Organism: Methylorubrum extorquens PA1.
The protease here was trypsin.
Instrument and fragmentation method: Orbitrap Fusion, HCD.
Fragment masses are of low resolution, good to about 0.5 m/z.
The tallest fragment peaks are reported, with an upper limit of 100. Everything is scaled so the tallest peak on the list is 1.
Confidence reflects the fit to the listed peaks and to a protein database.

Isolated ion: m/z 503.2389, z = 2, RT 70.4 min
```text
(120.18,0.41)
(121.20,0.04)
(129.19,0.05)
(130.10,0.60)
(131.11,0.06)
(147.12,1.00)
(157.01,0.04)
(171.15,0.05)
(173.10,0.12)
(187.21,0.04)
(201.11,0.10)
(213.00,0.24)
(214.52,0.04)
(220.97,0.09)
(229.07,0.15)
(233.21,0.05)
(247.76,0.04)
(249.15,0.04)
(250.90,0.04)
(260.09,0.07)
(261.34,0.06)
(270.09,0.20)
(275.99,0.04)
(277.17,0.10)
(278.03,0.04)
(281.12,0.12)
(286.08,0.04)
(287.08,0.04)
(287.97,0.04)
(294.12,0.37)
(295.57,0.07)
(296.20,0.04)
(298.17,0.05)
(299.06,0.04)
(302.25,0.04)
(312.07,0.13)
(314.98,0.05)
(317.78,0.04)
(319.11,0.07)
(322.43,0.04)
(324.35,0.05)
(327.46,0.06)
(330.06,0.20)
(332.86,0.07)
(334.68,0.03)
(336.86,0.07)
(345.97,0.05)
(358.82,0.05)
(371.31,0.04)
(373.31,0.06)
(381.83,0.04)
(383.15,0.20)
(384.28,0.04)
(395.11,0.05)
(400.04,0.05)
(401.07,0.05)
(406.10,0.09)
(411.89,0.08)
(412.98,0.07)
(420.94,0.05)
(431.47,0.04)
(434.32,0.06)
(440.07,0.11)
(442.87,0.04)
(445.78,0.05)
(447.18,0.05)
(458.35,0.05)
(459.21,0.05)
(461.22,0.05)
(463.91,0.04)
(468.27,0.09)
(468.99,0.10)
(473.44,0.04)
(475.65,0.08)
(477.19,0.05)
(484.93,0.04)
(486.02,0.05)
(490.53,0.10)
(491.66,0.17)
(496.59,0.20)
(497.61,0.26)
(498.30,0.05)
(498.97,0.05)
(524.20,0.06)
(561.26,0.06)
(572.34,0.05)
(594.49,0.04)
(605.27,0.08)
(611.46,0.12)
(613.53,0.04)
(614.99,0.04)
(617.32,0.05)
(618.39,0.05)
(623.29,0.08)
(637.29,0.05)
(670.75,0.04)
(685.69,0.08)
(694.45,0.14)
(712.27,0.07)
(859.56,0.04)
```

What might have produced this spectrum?
IGPDPMTFQ
How sure: 0.99

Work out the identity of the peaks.
imm F = 120.18; y1-NH3 = 130.10; y1 = 147.12; b2 = 171.15; y2-NH3 = 277.17; y2 = 294.12; b4 = 383.15; b4 isotope = 384.28; y3 = 395.11; y5-H2O = 605.27; b6 = 611.46; y5 = 623.29; b7-H2O = 694.45; b7 = 712.27

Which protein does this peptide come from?
Oxidoreductase (BK022_00745, A0A1S1P982), residues 270 to 278; the same sequence is also encoded elsewhere (other genes: 2).

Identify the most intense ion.
Ion y1 is the peak at m/z 147.12: the last residue (Q), charge 1+.

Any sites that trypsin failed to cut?
None.